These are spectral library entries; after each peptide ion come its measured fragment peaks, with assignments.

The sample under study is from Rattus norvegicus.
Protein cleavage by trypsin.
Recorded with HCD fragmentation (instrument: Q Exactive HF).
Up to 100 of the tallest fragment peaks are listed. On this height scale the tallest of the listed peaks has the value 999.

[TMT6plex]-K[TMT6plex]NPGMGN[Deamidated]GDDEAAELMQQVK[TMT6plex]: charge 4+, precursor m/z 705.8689
101.0715;80 = immonium Q, 102.0555;214 = immonium E, 102.6012;41
104.0534;147 = immonium M, 110.0718;178, 120.0813;120
133.0430;28, 136.0758;57, 143.0815;35 = int(AA)
169.1338;36, 175.1197;31, 201.0877;126 = int(EA)
217.1368;44 = int(LM-CO), 217.3280;78, 217.3515;54
230.1706;295 = intact tag, 239.1151;45, 240.0981;73
245.0769;51 = int(DE), 245.1318;34 = int(LM), 248.1822;67
257.1250;54 = int(QQ), 260.1064;88 = int(MQ), 272.1241;34 = int(EAA)
293.2002;29, 303.1776;52, 351.2405;40 = b2++
357.2277;78, 361.2097;44, 376.2762;890 = y1
388.1642;44 = int(MQQ), 421.7344;33, 429.2667;43
462.2572;35, 473.3300;193, 475.3452;657 = y2
477.3408;29, 493.7950;61 = b5++, 505.3198;50
522.3080;46 = b6++, 525.5889;42, 549.2679;76
572.9484;39, 574.3325;36, 576.3575;97
579.8213;278 = b7++, 586.3812;95 = y3-NH3, 601.3907;28
603.4041;456 = y3, 608.3331;29 = b8++, 665.8470;159 = b9++
675.3286;56, 687.4069;39, 689.3990;37
696.9105;51, 697.4081;68, 700.0134;45
701.4725;44 = b2, 708.3696;51, 713.4483;50 = y4-H2O
714.4433;189 = y4-NH3, 723.3594;350 = b10++, 731.4632;363 = y4
770.3416;30, 773.8798;36, 774.9002;34
778.8702;30 = b11-H2O++, 787.3766;42, 787.8813;636 = b11++
809.4102;84, 809.9021;32, 814.3915;50 = b12-H2O++
822.8987;44, 823.3999;623 = b12++, 825.4374;39
827.4634;32, 837.4387;37, 842.4572;50
844.9260;37, 845.4598;47, 858.4117;50
858.9182;426 = b13++, 862.5022;206 = y5, 890.4606;36
909.4428;73, 914.4346;42 = b14-H2O++, 922.9625;57
923.4402;999 = b14++, 937.5049;83, 975.5831;34 = y6
979.4684;51, 979.9804;225 = b15++, 1036.4706;27
1045.5115;37 = b16++, 1050.6205;43, 1126.5211;57
1158.6255;39, 1252.7020;42, 1253.7007;77
1273.5814;43
Certainty: 99%

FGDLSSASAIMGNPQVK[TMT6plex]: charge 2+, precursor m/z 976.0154
111.3925;19, 120.0813;88 = immonium F, 175.1195;31
201.1240;37 = int(LS), 205.0975;21 = b2, 216.6362;19
216.6576;48, 216.6814;26, 226.1190;23 = int(PQ)
228.0983;27 = int(SSA-H2O), 230.1706;101 = intact tag, 235.1085;20
246.1090;19 = int(SSA), 271.1088;19, 286.1416;20 = int(GDL)
299.1348;25, 317.1479;18 = int(SASA), 320.1251;312 = b3
325.1884;21 = int(PQV), 341.1827;19, 355.1628;22
362.1368;33, 368.1575;23, 372.1205;18
373.1718;19 = int(GDLS), 376.2765;434 = y1, 386.1666;32
389.1461;25, 404.1772;25, 405.2143;73 = a4
407.1566;40, 433.2141;36 = b4, 448.2360;65
457.2084;21, 459.1537;19, 459.2285;20
460.1830;79, 474.2349;25, 475.2219;19
475.3454;170 = y2, 478.1963;25, 492.2472;23 = a5
499.2535;29, 502.2319;39 = b5-H2O, 504.2505;18
513.2341;19, 517.2690;32, 520.2449;39 = b5
529.2083;19, 546.2549;18, 547.2180;24
565.2313;17, 573.2690;65, 589.2669;22 = b6-H2O
591.2802;17, 603.4052;44 = y3, 607.2772;21 = b6
615.2853;24, 642.2813;30, 660.3024;65 = b7-H2O
674.3912;19, 678.3082;43 = b7, 682.4498;32 = y4-H2O
693.3242;22, 699.4568;19, 700.4576;999 = y4
711.3143;20, 729.3274;31, 747.3311;30 = b8-H2O
748.3483;28, 765.3428;21 = b8, 773.3702;18
800.3583;55, 802.3809;19, 814.5013;148 = y5
818.3705;69 = b9-H2O, 836.3817;51 = b9, 855.8840;25
871.5225;503 = y6, 913.4297;20, 925.8929;24
931.4522;30 = b10-H2O, 949.4492;50, 949.7668;18
955.1046;165, 955.4354;223, 955.7674;138
956.0958;83, 985.5350;26 = y7-NH3, 1002.5634;506 = y7
1013.5236;28, 1115.6470;254 = y8, 1153.5408;21
1186.6842;137 = y9, 1208.5338;23, 1273.7202;181 = y10
1344.7552;61 = y11, 1354.0958;17, 1431.7815;64 = y12
1518.8164;45 = y13
Certainty: 99%

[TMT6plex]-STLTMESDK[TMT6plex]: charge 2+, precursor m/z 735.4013
110.0629;36, 110.0716;864, 122.2512;22
139.4884;30, 154.2846;28, 156.0769;160
173.1494;30, 175.1190;39, 175.1564;64
201.0872;71, 217.4793;153, 217.5033;161
217.5320;24, 227.1147;45, 229.1677;50
230.1703;878 = intact tag, 235.1187;61, 248.1805;42
272.1611;51, 289.2079;68 = a1, 300.1553;62
301.2118;29, 301.2461;32, 304.2895;39
317.2029;226 = b1, 329.2449;31, 338.1485;31
343.2562;42, 358.2390;31, 374.2216;34
375.2755;59, 376.2757;999 = y1, 390.2550;40 = a2
409.2224;117, 410.0849;31, 418.2493;208 = b2
423.2179;33, 437.2151;344, 463.3101;64
487.3056;30, 491.3051;97 = y2, 503.3425;74 = a3
531.3337;194 = b3, 535.3176;38, 550.3419;128
560.3284;37 = y3-H2O, 576.8134;178, 578.3351;251 = y3
585.8226;93, 588.3193;192, 632.3821;238 = b4
689.3799;37, 703.3960;184, 703.8878;121
707.3829;289 = y4, 712.8940;41, 713.3896;224
714.6926;40, 717.3873;84, 720.4322;79
725.8933;100, 726.3978;285 = parent-H2O++, 763.4285;132 = b5
803.4167;33, 821.4914;94, 838.4217;199 = y5
864.4771;40, 892.4679;253 = b6, 902.4794;66
936.5165;56, 939.4658;266 = y6, 950.4912;37
955.5137;33, 979.4979;46 = b7, 1001.5444;71
1015.5533;45, 1033.5737;662, 1033.7987;49
1052.5479;109 = y7, 1093.5070;37, 1094.5242;432 = b8
1112.5300;99, 1114.6316;50, 1126.5308;37
1153.6007;92 = y8, 1240.6251;178, 1294.6533;54
1295.6459;57, 1296.6610;60, 1310.6775;78
1311.6720;272, 1312.6671;653, 1317.7034;41
Certainty: 99%

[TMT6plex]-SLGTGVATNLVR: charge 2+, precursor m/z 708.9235
101.0714;96, 102.0554;52, 104.0534;595
110.0715;66, 116.9518;20, 136.0764;28
137.0018;19, 158.0916;52 = y1-NH3, 169.0961;24
175.1192;378 = y1, 175.1561;30, 183.1136;25
186.1239;188, 200.1398;34, 214.1198;128
216.0979;25 = int(GTG), 217.1371;55, 228.1349;228 = int(GVA)
230.1707;337 = intact tag, 240.0977;25, 248.1817;53
257.1612;42 = y2-NH3, 258.1068;34, 282.1797;50
289.2083;49 = a1, 296.1440;21, 304.2799;48
304.3174;45, 317.2031;170 = b1, 327.2043;60 = int(NLV)
342.1814;26, 342.6697;22, 351.6801;89
359.1731;50, 359.2169;45, 360.1932;38
372.7241;26, 376.2768;52, 402.2920;48 = a2
408.2469;35, 410.0349;25, 415.7111;75
430.2870;136 = b2, 449.7633;28, 458.2802;73
458.7708;35, 472.7710;38, 481.2343;25
481.7358;29, 484.2833;37 = y4-NH3, 487.3078;51 = b3
506.7861;29, 529.3150;25, 572.3326;55
573.3088;274, 588.3544;47 = b4, 622.3416;25
644.3242;42, 645.3735;61 = b5, 656.2924;50
656.7803;26, 671.2993;40, 673.4014;50 = y6
676.3690;68, 686.9111;102, 693.2239;26
693.9301;27, 699.9152;72 = parent-H2O++, 700.4205;110 = parent-NH3++
701.3875;26, 702.3492;218, 719.3791;51
744.4449;62 = b6, 802.4154;67, 815.4816;93 = b7
829.4922;30 = y8, 830.4093;999, 856.4161;23
895.4681;26, 916.5376;29 = b8, 930.5352;39 = y9
933.4570;59, 944.4299;52, 961.4500;561
987.5644;139 = y10, 1030.5769;75 = b9, 1074.5413;120
1100.6366;104 = y11, 1143.6436;59 = b10, 1187.6718;105
1188.5908;84, 1242.7167;95 = b11, 1258.7048;101
1259.7130;206, 1260.7205;230
Certainty: 99%